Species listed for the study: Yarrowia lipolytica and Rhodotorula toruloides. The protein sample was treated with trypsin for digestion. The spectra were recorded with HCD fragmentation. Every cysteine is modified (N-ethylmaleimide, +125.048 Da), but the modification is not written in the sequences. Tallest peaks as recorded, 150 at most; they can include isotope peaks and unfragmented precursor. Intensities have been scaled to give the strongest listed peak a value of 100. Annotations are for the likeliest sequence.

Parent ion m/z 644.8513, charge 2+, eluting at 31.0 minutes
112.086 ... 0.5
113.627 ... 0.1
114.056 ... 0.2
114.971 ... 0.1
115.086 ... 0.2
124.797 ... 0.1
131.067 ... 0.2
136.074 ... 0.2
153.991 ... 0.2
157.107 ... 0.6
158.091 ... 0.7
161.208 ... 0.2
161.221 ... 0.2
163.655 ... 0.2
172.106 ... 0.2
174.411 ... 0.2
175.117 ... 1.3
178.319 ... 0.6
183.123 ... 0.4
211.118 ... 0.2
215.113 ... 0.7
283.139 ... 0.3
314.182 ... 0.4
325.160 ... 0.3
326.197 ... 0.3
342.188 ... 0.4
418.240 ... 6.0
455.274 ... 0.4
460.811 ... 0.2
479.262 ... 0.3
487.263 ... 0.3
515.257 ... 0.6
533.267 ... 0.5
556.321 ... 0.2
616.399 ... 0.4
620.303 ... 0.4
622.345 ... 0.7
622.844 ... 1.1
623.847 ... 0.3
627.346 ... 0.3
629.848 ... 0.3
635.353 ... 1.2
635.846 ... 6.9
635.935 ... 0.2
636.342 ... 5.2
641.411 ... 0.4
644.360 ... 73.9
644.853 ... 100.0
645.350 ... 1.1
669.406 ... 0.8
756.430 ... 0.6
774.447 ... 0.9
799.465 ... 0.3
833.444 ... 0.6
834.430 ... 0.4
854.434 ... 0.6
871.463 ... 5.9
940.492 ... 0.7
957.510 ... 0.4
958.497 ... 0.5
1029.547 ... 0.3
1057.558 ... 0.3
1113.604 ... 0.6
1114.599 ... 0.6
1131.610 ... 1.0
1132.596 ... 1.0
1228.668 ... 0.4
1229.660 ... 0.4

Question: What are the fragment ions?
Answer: 175.12 y_1 +R; 418.24 y_4 +SVG; 533.27 y_5 +N(deam); 620.30 y_6 +S; 834.43 y_8 +TI; 1132.60 y_11 +ANI; 342.19 b_3 +RAN; 455.27 b_4 +I; 556.32 b_5 +T; 669.41 b_6 +I; 756.43 b_7 +S; 871.46 b_8 +N(deam); 958.50 b_9 +S; 1057.56 b_10 +V; 1114.60 b_11 +G; 157.11 y_1-H2O; 158.09 y_1-NH3; 215.11 y_2-NH3; 314.18 y_3-NH3; 515.26 y_5-H2O; 211.12 b_2-NH3; 325.16 b_3-NH3; 326.20 b_6-H2O^2; 854.43 b_8-NH3; 940.49 b_9-H2O; 641.41 a_6; 635.85 precursor-H2O^2; 644.85 precursor^2; 112.09 Imm-R-NH3; 636.34 precursor-H2O^2 isotope; 645.35 precursor^2 isotope

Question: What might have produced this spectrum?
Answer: RANITISN(deam)SVGR
ID confidence: 99%

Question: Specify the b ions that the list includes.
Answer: b3, b4, b5, b6, b7, b8, b9, b10 and b11.

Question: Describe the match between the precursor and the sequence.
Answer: By calculation the m/z is 644.8520, which means an error of -1.1 ppm.

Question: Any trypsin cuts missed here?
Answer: 1 in total, after R1.